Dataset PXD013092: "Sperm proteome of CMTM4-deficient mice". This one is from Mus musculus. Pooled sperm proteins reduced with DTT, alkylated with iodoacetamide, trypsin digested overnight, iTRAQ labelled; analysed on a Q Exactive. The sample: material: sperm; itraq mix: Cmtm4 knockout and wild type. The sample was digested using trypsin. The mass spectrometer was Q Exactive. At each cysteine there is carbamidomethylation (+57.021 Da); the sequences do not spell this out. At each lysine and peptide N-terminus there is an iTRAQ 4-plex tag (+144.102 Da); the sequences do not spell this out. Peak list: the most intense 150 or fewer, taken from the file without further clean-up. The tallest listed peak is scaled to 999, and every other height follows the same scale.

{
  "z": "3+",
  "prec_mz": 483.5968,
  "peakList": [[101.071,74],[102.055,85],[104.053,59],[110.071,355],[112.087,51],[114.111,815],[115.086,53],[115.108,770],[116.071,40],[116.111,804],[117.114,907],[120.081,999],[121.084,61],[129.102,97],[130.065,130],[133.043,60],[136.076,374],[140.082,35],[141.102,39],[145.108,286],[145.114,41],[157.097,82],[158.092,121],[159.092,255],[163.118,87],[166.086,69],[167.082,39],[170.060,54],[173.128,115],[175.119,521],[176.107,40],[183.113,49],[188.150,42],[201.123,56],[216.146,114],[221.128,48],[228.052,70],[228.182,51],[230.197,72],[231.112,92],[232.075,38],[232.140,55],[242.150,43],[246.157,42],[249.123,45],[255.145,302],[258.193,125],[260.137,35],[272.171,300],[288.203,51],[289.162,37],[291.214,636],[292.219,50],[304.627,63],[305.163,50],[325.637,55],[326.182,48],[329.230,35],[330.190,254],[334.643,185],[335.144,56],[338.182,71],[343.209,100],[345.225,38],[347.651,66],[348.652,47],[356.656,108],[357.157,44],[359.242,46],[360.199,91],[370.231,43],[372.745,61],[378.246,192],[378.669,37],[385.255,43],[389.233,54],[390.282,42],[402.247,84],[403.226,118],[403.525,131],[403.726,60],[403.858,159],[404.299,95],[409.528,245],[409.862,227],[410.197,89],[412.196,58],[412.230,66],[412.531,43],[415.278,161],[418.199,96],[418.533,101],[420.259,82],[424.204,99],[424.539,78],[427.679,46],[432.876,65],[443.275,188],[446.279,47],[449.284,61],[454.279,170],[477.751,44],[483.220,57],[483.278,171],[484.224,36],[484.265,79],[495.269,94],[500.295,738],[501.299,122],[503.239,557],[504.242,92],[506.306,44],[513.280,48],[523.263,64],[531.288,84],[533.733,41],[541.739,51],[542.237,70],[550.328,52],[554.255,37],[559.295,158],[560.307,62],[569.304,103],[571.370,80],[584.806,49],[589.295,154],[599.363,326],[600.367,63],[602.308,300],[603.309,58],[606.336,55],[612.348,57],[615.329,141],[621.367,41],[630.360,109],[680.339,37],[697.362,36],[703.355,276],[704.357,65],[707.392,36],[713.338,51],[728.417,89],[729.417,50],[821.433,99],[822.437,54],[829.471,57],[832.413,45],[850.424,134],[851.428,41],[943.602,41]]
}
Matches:
1. ANLGVFTVCAPR: high
Molecular formula: C61[13C]3H105N18[15N]O17S
Monoisotopic mass: 1447.7728 Da
Matched intensity: 54%
Cleavages seen: 11 of 11
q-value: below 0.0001
Protein's organism: Mus musculus
Neutral mass: 1447.769 Da
Peak assignments:
120.081: Imm-F
117.114: reporter
114.111: reporter
116.111: reporter
115.108: reporter
500.295: b4
503.239: y4
175.119: y1
599.363: b5
255.145: y2-NH3
272.171: y2
602.308: y5
145.108: cleaved tag
703.355: y6
330.190: b2
443.275: b3
415.278: a3
850.424: y7
501.299: b4 13C
158.092: y1-NH3
173.128: int. TV-CO
216.146: b1
343.209: y3
129.102: int. GV-CO
504.242: y4 13C
231.112: int. FT-H2O
728.417: b6-H2O
157.097: int. GV
571.370: a5
704.357: y6 13C
600.367: b5 13C
560.307: y10^2
121.084: Imm-F 13C
133.043: Imm-C(cam)
603.309: y5 13C
829.471: b7-H2O
201.123: int. TV
112.087: Imm-R-NH3
729.417: b6-H2O 13C
183.113: int. TV-H2O
326.182: y3-NH3
221.128: int. FT-CO
249.123: int. FT
832.413: y7-H2O
188.150: a1
851.428: y7 13C
232.075: int. CA